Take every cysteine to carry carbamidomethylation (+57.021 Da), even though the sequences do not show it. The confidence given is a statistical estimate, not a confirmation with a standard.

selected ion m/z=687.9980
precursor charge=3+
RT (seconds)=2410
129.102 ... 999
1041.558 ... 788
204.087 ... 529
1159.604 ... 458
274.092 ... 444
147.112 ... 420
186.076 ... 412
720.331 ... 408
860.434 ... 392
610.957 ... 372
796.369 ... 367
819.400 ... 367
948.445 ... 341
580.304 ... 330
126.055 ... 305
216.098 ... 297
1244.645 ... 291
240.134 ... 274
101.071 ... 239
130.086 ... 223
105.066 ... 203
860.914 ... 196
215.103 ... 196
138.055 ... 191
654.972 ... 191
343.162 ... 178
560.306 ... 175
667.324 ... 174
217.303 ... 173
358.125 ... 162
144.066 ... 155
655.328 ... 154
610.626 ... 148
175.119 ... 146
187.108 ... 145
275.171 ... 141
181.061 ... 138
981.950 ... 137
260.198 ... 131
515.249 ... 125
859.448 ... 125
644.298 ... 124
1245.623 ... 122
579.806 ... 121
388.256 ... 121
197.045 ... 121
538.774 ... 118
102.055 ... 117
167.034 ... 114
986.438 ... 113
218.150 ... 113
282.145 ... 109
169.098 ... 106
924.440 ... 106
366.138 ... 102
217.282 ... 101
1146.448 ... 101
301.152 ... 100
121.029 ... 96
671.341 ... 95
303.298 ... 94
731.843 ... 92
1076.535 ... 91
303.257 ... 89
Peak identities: 147.11 [y1 +K], 260.20 [y2 +I], 388.26 [y3 +Q], 560.31 [y5 +GD], 720.33 [y6 +C], 819.40 [y7 +V], 948.45 [y8 +E], 1076.54 [y9 +K], 538.77 [y9++], 667.32 [y12++ +AGE], 731.84 [y13++ +E], 796.37 [y14++ +E], 924.44 [y16++ +QK], 981.95 [y17++ +D], 654.97 [y17+++], 215.10 [b2 +VD], 343.16 [b3 +Q], 986.44 [b9], 129.10 [y1-H2O], 130.09 [y1-NH3], 187.11 [a2], 515.25 [int(QKEE)], 101.07 [immonium Q], 102.06 [immonium E]
Top candidate: VDQKEEAGEKEVCGDQIK
Conf.: high
Alternatives: n/a
Elemental formula: C84H140N24O34S
Mass error: +1.8 ppm
Explained intensity: 40%
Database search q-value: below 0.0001
Source protein: Isoform 3 of Seipin (BSCL2, Q96G97-4)
Residues: 6-23
Precursor neutral mass: 2060.972 Da
Order taken from the database: A7-E9, G14-D15

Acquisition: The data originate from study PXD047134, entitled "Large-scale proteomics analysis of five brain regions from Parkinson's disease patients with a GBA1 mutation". The sample material stems from Homo sapiens. The sample: material: brain tissue; clinical group: idiopathic Parkinson's disease. Enzymatic digestion was performed using trypsin. Fragmentation: HCD; instrument: Q Exactive HF.